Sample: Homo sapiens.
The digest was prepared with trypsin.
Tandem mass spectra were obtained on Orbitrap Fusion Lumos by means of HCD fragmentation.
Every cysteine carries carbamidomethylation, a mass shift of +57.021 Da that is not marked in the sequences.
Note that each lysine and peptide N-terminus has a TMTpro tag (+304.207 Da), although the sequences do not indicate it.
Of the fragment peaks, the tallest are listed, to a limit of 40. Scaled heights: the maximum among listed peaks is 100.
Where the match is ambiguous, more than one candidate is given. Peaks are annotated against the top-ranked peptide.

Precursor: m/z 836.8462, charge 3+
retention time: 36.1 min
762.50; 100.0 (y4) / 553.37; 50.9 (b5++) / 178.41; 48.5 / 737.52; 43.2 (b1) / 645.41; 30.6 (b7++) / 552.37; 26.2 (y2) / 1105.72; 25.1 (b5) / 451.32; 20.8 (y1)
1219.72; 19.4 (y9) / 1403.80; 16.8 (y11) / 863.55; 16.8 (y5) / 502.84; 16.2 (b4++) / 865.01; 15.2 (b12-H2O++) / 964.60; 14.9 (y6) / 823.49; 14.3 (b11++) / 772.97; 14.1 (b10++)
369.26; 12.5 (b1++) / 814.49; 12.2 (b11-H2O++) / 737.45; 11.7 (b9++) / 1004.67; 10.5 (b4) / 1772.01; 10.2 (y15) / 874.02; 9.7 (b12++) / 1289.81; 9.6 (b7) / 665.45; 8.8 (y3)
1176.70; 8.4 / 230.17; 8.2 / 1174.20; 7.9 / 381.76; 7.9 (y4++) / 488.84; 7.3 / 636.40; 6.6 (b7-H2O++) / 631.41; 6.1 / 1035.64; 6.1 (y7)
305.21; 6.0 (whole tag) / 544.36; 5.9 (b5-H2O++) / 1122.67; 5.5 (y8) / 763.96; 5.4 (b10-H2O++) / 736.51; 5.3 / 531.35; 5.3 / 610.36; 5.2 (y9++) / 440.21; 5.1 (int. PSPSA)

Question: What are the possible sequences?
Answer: KPGLTPSPSATTPLTK
How sure: confident, 99%